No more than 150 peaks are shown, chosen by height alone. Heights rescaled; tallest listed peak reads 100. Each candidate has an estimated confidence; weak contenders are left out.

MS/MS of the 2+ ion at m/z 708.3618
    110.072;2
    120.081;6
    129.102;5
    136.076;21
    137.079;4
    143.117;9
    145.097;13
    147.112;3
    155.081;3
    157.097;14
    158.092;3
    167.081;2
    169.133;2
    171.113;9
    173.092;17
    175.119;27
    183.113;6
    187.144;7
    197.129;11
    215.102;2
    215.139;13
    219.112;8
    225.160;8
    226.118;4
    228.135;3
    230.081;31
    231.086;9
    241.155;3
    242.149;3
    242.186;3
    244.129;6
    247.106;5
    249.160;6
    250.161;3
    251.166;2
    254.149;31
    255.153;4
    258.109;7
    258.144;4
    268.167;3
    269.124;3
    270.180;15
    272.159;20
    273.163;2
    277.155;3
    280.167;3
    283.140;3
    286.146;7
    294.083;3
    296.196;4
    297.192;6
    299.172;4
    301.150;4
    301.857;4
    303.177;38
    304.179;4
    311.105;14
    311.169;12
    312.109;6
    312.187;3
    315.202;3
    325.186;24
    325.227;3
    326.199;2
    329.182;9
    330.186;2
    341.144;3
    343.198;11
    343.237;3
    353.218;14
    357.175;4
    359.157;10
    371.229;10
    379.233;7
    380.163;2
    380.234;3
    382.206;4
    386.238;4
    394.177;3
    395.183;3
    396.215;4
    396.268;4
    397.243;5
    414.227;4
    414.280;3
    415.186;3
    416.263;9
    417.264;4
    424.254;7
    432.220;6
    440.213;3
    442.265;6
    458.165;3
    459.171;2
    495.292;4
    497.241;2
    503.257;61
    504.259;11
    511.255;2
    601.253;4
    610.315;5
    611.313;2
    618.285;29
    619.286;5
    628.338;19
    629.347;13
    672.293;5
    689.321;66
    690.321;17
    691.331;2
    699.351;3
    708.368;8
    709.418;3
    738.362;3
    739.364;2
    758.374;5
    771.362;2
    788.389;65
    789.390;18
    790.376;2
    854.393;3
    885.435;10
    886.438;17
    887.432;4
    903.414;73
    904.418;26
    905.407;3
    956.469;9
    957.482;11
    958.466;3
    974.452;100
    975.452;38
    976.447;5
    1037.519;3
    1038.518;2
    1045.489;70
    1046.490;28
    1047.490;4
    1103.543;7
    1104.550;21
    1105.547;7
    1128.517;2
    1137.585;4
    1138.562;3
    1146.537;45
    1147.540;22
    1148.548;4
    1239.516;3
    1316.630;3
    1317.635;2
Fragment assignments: y9 974.45, y8 903.41, y10 1045.49, y6 689.32, y7 788.39, y4 503.26, y11 1146.54, y2 303.18, y9 iso1 975.45, internal-GLT-H2O 254.15, y5 618.29, y10 iso1 1046.49, y1 175.12, y8 iso1 904.42, y11 iso1 1147.54, internal-GLT 272.16, y7 iso1 789.39, y6 iso1 690.32, internal-TA 173.09, b3 270.18, b4-H2O 353.22, b2 157.10, internal-LT 215.14, internal-TA-CO 145.10, y4 iso1 504.26, internal-LT-H2O 197.13, internal-GLTA 343.20, b4 371.23, internal-TAAD 359.16, internal-GL 171.11, internal-GL-CO 143.12, internal-LT-CO 187.14, b5-H2O 424.25, internal-EQ 258.11, b5 442.27, internal-TAA 244.13, y3 432.22, y5 iso1 619.29, b7-H2O 610.32, y6-NH3 672.29, a2 129.10, y9 iso2 976.45, y10 iso2 1047.49, b6-H2O 495.29, internal-GLT-H2O iso1 255.15, y11 iso2 1148.55, internal-AADV 357.18, y2 iso1 304.18, internal-TAA-H2O 226.12, y5-NH3 601.25, prec-H2O++ 699.35, y1-NH3 158.09, internal-TA-H2O 155.08, a3 242.19, internal-GLT iso1 273.16, y7-NH3 771.36, y11-H2O 1128.52, b7-H2O iso1 611.31, internal-DV 215.10
Call: VGLTAADVADAEQR
Conf.: 0.99
Other possibilities: none
Modifications: none
Precursor error: +2.7 ppm
Intensity explained: 67%
Order taken from the database: V1-G2

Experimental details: Digestion of the proteins employed trypsin. The measurements used Q Exactive as the mass spectrometer and HCD for fragmentation.